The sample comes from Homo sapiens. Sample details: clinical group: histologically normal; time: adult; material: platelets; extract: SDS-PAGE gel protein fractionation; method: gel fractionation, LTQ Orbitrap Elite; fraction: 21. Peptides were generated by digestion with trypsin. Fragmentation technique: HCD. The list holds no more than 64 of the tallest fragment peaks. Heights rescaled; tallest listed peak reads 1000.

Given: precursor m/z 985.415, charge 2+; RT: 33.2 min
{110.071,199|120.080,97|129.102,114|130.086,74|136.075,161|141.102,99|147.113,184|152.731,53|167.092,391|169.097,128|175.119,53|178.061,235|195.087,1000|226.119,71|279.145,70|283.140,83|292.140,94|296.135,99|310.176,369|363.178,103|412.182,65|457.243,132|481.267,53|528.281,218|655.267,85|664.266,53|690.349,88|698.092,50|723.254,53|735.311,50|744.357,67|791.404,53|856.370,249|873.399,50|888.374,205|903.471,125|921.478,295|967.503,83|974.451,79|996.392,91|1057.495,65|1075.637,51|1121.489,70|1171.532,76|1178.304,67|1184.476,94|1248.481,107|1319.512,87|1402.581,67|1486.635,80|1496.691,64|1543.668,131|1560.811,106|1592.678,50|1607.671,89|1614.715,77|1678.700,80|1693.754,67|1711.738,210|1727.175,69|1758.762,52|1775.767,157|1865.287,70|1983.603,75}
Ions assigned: 195.087 = b2 | 167.092 = a2 | 310.176 = y2 | 856.370 = y7-NH3 | 528.281 = y4 | 1711.738 = y16-CH4SO | 888.374 = y16++ | 110.071 = imm(H) | 147.113 = y1 | 136.075 = imm(Y) | 1775.767 = y16 | 457.243 = y3 | 169.097 = int PA | 129.102 = y1-H2O | 363.178 = b4 | 141.102 = int PA-CO | 120.080 = imm(F) | 292.140 = b3 | 996.392 = b10 | 1607.671 = y14 | 655.267 = b13-H2O++ | 283.140 = int PAGG | 1486.635 = y13-CH4SO | 1678.700 = y15 | 974.451 = y8 | 1171.532 = y10-CH4SO | 130.086 = y1-NH3 | 226.119 = int PAG | 1121.489 = y9 | 744.357 = y6 | 412.182 = int PAGGE | 664.266 = b13++ | 873.399 = y7 | 735.311 = b8
Suggested sequence: GHPAGGEENM[Oxidation]TETDAFYK, 99%
Modifications: oxidation on M10
Monoisotopic mass: 1968.8160 Da
Protein: Caspase-6 (CASP6, P55212)
Organism: Homo sapiens
Order taken from the database: G1-H2, G5-E8